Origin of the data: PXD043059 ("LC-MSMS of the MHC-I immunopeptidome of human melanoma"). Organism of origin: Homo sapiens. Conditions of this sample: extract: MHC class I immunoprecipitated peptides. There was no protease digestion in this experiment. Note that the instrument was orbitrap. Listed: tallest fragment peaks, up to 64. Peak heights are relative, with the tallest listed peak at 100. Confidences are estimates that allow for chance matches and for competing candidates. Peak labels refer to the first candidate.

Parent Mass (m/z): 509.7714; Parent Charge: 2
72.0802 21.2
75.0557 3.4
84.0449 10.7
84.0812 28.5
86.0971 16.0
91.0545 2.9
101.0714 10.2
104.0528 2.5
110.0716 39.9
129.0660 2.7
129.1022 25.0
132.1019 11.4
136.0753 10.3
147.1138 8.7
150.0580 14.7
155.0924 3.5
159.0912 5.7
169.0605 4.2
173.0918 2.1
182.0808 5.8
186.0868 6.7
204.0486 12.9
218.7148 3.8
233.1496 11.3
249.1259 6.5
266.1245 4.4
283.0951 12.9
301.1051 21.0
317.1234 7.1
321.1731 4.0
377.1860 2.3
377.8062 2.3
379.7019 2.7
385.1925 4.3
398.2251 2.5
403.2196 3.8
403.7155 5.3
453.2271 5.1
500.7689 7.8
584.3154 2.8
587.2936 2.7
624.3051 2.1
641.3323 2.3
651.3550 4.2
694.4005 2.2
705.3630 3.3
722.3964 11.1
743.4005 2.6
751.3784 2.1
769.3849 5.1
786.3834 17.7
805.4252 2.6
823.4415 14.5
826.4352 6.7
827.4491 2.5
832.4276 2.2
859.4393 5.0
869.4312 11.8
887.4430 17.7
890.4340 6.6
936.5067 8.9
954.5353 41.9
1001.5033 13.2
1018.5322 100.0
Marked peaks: y1 (132.10) | y2 (233.15) | y6 (587.29) | y7 (743.40) | y8 (890.43) | b7 (786.38) | b8 (887.44) | y8-CH4SO (826.44) | b6-CH4SO (651.36) | b7-NH3 2+ (385.19) | b8-CH4SO (823.44) | b8-H2O (869.43) | a8 (859.44) | precursor-H2O 2+ (500.77) | precursor (1018.53) | immonium E-H2O (84.04) | immonium K-NH3 (84.08) | immonium L/I (86.10) | immonium M (104.05)
Best match: KM[+15.9949]RPGEATL
Posterior probability: 99%
Other contenders: none in contention
Mods: oxidation on M2
Precursor mass error: +0.5 ppm
Share of listed intensity explained: 44%
Species: Homo sapiens
Neutral mass: 1017.528 Da
Stretches of unproven order: P4-A7